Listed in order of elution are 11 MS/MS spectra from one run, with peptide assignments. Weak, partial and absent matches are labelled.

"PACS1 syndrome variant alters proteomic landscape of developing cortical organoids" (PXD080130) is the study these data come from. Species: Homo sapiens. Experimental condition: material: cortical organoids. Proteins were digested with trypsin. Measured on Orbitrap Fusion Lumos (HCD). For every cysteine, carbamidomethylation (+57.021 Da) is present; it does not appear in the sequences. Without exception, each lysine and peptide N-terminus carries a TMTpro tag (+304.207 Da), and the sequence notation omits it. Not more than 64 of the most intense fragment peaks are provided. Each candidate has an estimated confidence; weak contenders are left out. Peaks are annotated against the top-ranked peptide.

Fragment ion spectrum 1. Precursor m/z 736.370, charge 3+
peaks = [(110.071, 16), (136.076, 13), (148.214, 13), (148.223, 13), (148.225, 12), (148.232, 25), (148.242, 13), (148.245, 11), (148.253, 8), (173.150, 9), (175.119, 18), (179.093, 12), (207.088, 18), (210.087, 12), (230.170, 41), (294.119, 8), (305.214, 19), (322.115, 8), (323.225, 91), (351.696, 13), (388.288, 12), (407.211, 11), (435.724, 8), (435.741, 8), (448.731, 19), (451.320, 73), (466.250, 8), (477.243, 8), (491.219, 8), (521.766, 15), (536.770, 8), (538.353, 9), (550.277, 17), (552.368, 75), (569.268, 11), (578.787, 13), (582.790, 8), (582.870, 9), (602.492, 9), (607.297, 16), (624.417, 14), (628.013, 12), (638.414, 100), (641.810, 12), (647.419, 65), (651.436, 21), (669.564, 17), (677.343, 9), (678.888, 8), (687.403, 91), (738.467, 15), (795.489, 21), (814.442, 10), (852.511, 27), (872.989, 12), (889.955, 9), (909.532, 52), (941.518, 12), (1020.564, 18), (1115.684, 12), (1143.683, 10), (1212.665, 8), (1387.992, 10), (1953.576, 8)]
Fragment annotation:
| m/z | ion |
|---|---|
| 552.368 | y2 |
| 451.320 | y1 |
| 909.532 | y7 |
| 852.511 | y6 |
| 795.489 | y5 |
| 651.436 | y3 |
| 305.214 | tag ion |
| 1020.564 | y8-NH3 |
| 110.071 | imm(H) |
| 738.467 | y4 |
| 536.770 | b8-H3PO4++ |
Putative IDs:
* ASS(+79.97)HSSQTQGGGSVTK (40%)
* ASSHS(+79.97)SQTQGGGSVTK (35%)
* AS(+79.97)SHSSQTQGGGSVTK (20%)
* ASSHSS(+79.97)QTQGGGSVTK (5%)

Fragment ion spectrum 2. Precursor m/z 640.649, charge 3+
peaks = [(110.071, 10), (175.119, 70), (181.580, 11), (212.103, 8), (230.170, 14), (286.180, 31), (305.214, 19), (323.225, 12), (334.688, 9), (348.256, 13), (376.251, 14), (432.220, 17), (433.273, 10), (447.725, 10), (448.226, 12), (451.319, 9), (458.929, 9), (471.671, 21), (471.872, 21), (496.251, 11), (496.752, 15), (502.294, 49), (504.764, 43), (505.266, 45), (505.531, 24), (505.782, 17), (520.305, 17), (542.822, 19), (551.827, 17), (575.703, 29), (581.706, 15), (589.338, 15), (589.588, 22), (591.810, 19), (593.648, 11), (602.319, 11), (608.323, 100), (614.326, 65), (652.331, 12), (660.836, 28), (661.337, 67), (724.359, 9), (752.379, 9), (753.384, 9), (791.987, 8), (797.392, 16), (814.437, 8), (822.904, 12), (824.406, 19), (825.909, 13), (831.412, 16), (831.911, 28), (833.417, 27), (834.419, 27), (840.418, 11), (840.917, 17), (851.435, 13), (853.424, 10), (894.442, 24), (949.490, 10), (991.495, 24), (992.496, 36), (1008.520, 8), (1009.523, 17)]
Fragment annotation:
| m/z | ion |
|---|---|
| 175.119 | y1 |
| 502.294 | b3-H3PO4 |
| 505.266 | y8++ M+1 |
| 504.764 | y8++ |
| 660.836 | y11++ |
| 894.442 | y7-NH3 |
| 991.495 | y8-NH3 |
| 305.214 | tag ion |
| 432.220 | y3 |
| 797.392 | y6-NH3 |
| 376.251 | b1 |
| 348.256 | a1 |
| 496.251 | y8-NH3++ |
| 433.273 | b2 |
| 447.725 | y7-NH3++ |
| 814.437 | b6-H3PO4 |
| 1008.520 | y8 |
Putative IDs:
* AGS(+79.97)PNTPPPREQER (75%)
* AGSPNT(+79.97)PPPREQER (15%)

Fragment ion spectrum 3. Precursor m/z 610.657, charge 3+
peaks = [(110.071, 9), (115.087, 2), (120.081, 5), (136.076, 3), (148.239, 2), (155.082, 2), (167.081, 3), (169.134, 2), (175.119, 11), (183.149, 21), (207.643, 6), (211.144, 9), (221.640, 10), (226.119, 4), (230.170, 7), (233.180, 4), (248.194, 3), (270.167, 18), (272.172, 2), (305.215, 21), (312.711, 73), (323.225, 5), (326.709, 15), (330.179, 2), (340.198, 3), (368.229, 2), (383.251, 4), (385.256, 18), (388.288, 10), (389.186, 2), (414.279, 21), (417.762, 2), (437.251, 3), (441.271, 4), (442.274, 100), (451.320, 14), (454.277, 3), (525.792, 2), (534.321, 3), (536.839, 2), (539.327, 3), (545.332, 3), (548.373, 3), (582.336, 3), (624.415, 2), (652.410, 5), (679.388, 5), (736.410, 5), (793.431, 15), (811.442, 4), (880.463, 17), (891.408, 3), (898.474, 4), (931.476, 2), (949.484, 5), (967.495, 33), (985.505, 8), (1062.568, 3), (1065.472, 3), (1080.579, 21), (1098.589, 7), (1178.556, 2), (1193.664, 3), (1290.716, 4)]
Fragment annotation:
| m/z | ion |
|---|---|
| 442.274 | b1 |
| 967.495 | y10-H3PO4 |
| 414.279 | a1 |
| 1080.579 | y11-H3PO4 |
| 183.149 | int. PL-CO |
| 305.215 | tag ion |
| 270.167 | b2++ |
| 385.256 | y3 |
| 880.463 | y9-H3PO4 |
| 326.709 | b3++ |
| 793.431 | y8-H3PO4 |
| 175.119 | y1 |
| 221.640 | b1++ |
| 110.071 | imm(H) |
| 211.144 | int. PL |
| 736.410 | y7-H3PO4 |
| 679.388 | y6-H3PO4 |
| 652.410 | b3 |
| 226.119 | int. PQ |
| 383.251 | b4++ |
| 1290.716 | y13-H3PO4 |
| 1065.472 | y10 |
| 454.277 | y4-H3PO4 |
| 539.327 | b2 |
| 891.408 | y8 |
| 582.336 | y5-H3PO4 |
| 1193.664 | y12-H3PO4 |
| 340.198 | y6-H3PO4++ |
| 417.762 | b5-H2O++ |
| 624.415 | a3 |
| 389.186 | y6++ |
| 368.229 | y3-NH3 |
| 155.082 | int. GP |
| 1178.556 | y11 |
Putative IDs:
* HPLLSSGGPQS(+79.97)PLR (99%)

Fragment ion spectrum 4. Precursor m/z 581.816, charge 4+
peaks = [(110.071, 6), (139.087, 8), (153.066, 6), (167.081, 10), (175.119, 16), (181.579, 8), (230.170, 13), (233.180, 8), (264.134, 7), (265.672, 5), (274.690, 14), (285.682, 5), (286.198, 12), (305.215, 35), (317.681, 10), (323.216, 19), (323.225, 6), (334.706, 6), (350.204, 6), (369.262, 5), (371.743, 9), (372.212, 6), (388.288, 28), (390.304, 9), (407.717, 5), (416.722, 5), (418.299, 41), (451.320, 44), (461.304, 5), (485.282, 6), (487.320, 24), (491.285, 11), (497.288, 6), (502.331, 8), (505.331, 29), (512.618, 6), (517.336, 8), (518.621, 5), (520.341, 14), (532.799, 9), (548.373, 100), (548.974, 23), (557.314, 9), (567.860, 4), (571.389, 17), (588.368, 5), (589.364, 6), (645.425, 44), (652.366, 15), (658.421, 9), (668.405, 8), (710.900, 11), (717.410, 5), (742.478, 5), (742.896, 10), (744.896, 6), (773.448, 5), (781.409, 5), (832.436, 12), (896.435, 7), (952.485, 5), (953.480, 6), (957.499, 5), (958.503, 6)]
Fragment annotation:
| m/z | ion |
|---|---|
| 548.373 | y2 |
| 451.320 | y1 |
| 645.425 | y3 |
| 418.299 | b1 |
| 305.215 | tag ion |
| 505.331 | b2 |
| 487.320 | b2-H2O |
| 323.216 | y3++ |
| 652.366 | b3 |
| 274.690 | y2++ |
| 520.341 | int. SK |
| 832.436 | b5-CH4SO |
| 742.896 | b8-H3PO4++ |
| 390.304 | a1 |
| 371.743 | y4++ |
| 502.331 | int. SK-H2O |
| 896.435 | b5 |
| 781.409 | b4 |
| 588.368 | b3-CH4SO |
| 717.410 | b4-CH4SO |
| 742.478 | y4 |
Putative IDs:
* LSM(+15.99)EDSKS(+79.97)PPPK (80%)
* LSM(+15.99)EDS(+79.97)KSPPPK (20%)

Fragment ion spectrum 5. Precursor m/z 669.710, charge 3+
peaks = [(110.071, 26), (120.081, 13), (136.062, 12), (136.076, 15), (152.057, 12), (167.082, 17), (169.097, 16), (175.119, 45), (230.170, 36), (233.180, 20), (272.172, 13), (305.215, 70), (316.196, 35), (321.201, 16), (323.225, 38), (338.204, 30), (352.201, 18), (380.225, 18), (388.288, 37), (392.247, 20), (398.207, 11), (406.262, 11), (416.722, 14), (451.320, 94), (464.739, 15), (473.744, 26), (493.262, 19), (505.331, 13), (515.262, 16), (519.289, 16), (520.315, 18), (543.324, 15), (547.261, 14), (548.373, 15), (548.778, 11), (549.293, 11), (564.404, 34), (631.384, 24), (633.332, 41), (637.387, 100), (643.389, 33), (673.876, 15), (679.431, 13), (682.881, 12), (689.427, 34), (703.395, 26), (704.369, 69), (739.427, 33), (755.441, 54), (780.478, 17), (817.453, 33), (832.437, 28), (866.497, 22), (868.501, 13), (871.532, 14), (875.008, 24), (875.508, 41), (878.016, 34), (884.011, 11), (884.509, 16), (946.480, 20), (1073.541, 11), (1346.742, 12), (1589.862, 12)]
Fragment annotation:
| m/z | ion |
|---|---|
| 451.320 | y1 |
| 305.215 | tag ion |
| 316.196 | b3-H3PO4++ |
| 564.404 | y2 |
| 631.384 | b3-H3PO4 |
| 380.225 | b4-H3PO4++ |
| 780.478 | y4 |
| 679.431 | y3 |
| 548.778 | b7-H2O++ |
Putative IDs:
* RST(+79.97)QGVTLTDLK (65%)
* RS(+79.97)TQGVTLTDLK (25%)
* RSTQGVT(+79.97)LTDLK (5%)

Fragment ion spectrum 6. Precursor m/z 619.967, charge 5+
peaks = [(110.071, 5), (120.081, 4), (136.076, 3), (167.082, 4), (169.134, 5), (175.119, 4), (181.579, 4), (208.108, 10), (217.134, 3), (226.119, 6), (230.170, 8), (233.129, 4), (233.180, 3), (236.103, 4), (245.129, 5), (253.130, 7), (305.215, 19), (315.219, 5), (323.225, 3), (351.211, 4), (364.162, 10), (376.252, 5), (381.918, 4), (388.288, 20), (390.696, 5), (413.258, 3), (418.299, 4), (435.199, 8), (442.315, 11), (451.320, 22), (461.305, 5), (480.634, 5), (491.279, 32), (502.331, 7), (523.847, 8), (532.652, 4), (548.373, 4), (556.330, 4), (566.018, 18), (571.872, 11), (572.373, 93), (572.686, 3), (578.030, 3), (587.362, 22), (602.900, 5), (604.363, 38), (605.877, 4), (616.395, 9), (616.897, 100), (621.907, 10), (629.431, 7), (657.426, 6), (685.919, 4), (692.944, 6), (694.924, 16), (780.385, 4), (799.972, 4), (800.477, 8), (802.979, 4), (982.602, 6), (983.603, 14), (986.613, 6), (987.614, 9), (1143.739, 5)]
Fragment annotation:
| m/z | ion |
|---|---|
| 616.897 | b6++ |
| 572.373 | y4++ |
| 604.363 | b3 |
| 491.279 | b2 |
| 451.320 | y1 |
| 305.215 | tag ion |
| 694.924 | b8-H3PO4++ |
| 442.315 | y2++ |
| 621.907 | y5++ |
| 523.847 | y3++ |
| 800.477 | b5 |
| 629.431 | int. PVK |
| 692.944 | y7++ |
| 657.426 | y6++ |
| 226.119 | int. PQ |
| 376.252 | b1 |
| 1143.739 | y4 |
| 381.918 | y4+++ |
| 136.076 | imm(Y) |
Putative IDs:
* ADIPVKSS(+79.97)PQAAVPYKK (85%)
* ADIPVKS(+79.97)SPQAAVPYKK (10%)

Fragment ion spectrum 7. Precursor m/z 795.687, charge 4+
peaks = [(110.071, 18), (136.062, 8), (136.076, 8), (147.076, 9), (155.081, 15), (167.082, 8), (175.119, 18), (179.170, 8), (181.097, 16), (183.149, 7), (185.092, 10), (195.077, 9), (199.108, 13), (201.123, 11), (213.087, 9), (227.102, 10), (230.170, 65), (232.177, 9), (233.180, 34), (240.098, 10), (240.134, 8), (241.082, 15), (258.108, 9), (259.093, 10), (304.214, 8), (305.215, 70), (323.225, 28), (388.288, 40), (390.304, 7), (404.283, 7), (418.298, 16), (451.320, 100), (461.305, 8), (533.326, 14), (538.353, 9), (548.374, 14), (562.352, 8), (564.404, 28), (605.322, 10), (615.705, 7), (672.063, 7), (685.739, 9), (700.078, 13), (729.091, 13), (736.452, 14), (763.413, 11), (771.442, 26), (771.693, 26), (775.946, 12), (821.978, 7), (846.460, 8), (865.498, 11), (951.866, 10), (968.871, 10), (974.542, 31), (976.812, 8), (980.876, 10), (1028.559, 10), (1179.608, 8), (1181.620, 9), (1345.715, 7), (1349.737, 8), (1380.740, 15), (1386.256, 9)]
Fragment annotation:
| m/z | ion |
|---|---|
| 451.320 | y1 |
| 305.215 | tag ion |
| 564.404 | y2 |
| 418.298 | b1 |
| 533.326 | b2 |
| 736.452 | y4 |
| 865.498 | y5 |
| 1028.559 | y6 |
| 136.076 | imm(Y) |
| 390.304 | a1 |
Putative IDs:
* LDTKEEKS(+79.97)VEYEGDLK (60%)
* LDT(+79.97)KEEKSVEYEGDLK (25%)
* another sequence or form (15%)

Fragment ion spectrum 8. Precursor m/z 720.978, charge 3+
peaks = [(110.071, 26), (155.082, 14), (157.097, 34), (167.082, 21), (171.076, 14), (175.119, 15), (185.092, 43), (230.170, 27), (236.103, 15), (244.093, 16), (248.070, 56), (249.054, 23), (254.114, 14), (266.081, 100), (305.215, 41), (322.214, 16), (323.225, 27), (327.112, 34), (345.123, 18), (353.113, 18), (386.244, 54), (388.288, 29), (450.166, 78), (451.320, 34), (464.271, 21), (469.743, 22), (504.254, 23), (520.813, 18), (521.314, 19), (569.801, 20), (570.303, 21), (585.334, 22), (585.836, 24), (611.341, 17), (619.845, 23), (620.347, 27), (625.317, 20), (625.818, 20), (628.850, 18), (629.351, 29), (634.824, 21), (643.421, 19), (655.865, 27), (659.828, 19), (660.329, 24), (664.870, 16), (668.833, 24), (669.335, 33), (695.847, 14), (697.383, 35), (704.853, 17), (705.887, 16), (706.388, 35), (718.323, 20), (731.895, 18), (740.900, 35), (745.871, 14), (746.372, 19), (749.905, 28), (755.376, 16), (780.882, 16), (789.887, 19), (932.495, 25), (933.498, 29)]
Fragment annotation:
| m/z | ion |
|---|---|
| 266.081 | y2 |
| 450.166 | y4 |
| 248.070 | y2-H2O |
| 386.244 | b4-H3PO4++ |
| 305.215 | tag ion |
| 327.112 | int. PSC-H2O |
| 469.743 | b5-H3PO4++ |
| 570.303 | b7-H3PO4++ M+1 |
| 718.323 | b9-NH3++ |
| 569.801 | b7-H3PO4++ |
| 643.421 | b3-H3PO4 |
| 353.113 | y3 |
| 345.123 | int. PSC |
| 322.214 | b3-H3PO4++ |
Putative IDs:
* RLS(+79.97)QS(+79.97)SLESATSPSCS (70%)
* RLS(+79.97)QSS(+79.97)LESATSPSCS (10%)
* RLS(+79.97)QSSLESATS(+79.97)PSCS (5%)
* another sequence or form (15%)

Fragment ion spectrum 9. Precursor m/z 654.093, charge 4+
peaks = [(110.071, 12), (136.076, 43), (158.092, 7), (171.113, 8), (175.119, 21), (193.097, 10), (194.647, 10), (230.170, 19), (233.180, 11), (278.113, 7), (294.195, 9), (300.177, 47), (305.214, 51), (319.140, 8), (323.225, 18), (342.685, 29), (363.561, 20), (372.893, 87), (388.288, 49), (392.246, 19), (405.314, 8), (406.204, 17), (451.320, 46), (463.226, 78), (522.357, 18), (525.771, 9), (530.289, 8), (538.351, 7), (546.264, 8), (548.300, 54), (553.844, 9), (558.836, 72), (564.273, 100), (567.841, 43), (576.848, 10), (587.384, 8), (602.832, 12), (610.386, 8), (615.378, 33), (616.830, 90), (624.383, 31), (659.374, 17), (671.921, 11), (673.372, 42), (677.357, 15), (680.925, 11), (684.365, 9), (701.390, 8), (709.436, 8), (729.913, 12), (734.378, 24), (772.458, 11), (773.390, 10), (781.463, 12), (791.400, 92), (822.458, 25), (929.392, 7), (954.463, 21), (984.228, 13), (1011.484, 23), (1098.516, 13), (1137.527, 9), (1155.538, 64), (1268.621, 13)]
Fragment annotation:
| m/z | ion |
|---|---|
| 564.273 | y6 |
| 791.400 | y9 |
| 616.830 | b6++ |
| 463.226 | y5 |
| 1155.538 | y13 |
| 548.300 | b3-H3PO4 |
| 305.214 | tag ion |
| 567.841 | b6-H3PO4++ |
| 136.076 | imm(Y) |
| 673.372 | b7++ |
| 624.383 | b7-H3PO4++ |
| 734.378 | y8 |
| 1011.484 | y11 |
| 175.119 | y1 |
| 954.463 | y10 |
| 392.246 | b1 |
| 406.204 | y4 |
| 677.357 | y7 |
| 1098.516 | y12 |
| 1268.621 | y14 |
| 781.463 | b11-H3PO4++ |
| 729.913 | b8++ |
| 680.925 | b8-H3PO4++ |
| 773.390 | y9-H2O |
| 1137.527 | y13-H2O |
| 546.264 | y6-H2O |
| 171.113 | int. LG |
| 587.384 | int. PGK |
| 709.436 | b9-H3PO4++ |
| 278.113 | int. GYG |
| 158.092 | y1-NH3 |
Putative IDs:
* SSS(+79.97)PGKLLGSGYGGLTGGSSR (65%)
* SS(+79.97)SPGKLLGSGYGGLTGGSSR (30%)

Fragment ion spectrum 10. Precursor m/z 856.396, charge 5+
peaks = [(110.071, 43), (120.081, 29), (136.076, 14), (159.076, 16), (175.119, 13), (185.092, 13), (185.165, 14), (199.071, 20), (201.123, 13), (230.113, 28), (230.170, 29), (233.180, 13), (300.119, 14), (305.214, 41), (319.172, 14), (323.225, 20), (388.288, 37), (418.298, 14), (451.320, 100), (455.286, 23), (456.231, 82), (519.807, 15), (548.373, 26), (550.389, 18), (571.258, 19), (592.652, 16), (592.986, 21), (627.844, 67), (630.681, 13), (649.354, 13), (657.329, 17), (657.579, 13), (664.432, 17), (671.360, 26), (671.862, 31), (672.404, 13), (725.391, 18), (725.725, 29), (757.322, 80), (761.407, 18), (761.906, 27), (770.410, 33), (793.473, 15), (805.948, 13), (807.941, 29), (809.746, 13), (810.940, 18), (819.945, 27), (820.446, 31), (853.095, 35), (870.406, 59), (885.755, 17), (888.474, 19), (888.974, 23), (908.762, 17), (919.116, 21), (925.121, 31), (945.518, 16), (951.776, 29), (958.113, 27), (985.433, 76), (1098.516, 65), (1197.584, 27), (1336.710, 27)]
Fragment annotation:
| m/z | ion |
|---|---|
| 456.231 | y4 |
| 757.322 | y7 |
| 985.433 | y9 |
| 627.844 | b6++ |
| 1098.516 | y10 |
| 870.406 | y8 |
| 110.071 | imm(H) |
| 305.214 | tag ion |
| 770.410 | b9++ |
| 820.446 | b10++ M+1 |
| 671.862 | b7++ M+1 |
| 725.725 | b15+++ M+1 |
| 1197.584 | y11 |
| 761.906 | b9-H2O++ M+1 |
| 819.945 | b10++ |
| 671.360 | b7++ |
| 455.286 | b3++ |
| 888.974 | b11++ M+1 |
| 592.986 | b11+++ M+1 |
| 888.474 | b11++ |
| 571.258 | y5 |
| 761.407 | b9-H2O++ |
| 725.391 | b15+++ |
| 810.940 | b10-H2O++ |
| 592.652 | b11+++ |
| 519.807 | b4++ |
| 319.172 | y3 |
| 300.119 | int. DSP |
| 185.092 | int. SP |
| 201.123 | int. TV |
| 175.119 | y1 |
| 649.354 | b13+++ |
Putative IDs:
* GKDETDSPTVHLGLDS(+79.97)DSES(+79.97)ELVIDLGEDHSGR (30%)
* GKDETDSPTVHLGLDS(+79.97)DS(+79.97)ESELVIDLGEDHSGR (30%)
* GKDETDSPTVHLGLDSDS(+79.97)ES(+79.97)ELVIDLGEDHSGR (25%)
* another sequence or form (15%)

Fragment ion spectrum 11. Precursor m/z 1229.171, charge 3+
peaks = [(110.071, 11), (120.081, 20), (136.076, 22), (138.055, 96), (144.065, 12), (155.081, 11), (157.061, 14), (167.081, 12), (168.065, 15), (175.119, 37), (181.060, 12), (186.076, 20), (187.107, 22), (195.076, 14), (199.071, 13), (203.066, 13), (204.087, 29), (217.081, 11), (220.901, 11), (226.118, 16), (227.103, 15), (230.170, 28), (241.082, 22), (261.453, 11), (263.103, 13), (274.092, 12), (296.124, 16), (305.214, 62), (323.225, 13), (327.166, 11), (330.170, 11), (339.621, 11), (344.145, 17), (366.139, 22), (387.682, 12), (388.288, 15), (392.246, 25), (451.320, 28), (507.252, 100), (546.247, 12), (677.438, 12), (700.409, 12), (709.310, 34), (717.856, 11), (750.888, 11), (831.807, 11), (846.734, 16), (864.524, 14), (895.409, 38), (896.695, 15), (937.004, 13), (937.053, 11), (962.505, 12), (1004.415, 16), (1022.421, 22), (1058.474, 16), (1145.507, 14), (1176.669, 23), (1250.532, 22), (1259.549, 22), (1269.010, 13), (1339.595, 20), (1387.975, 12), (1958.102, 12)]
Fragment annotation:
| m/z | ion |
|---|---|
| 507.252 | y5 |
| 305.214 | tag ion |
| 895.409 | y9 |
| 175.119 | y1 |
| 709.310 | y7 |
| 392.246 | b1 |
| 1022.421 | b7-H3PO4 |
| 1250.532 | b9-H3PO4 |
| 1259.549 | y12 |
| 136.076 | imm(Y) |
| 120.081 | imm(F) |
| 344.145 | int. DDL |
| 1058.474 | y10 |
| 1145.507 | y11 |
Putative IDs:
* SSS(+79.97)EDDDLDVESDFDDASINSYSVSDGSTSR (45%)
* SS(+79.97)SEDDDLDVESDFDDASINSYSVSDGSTSR (45%)
* another sequence or form (10%)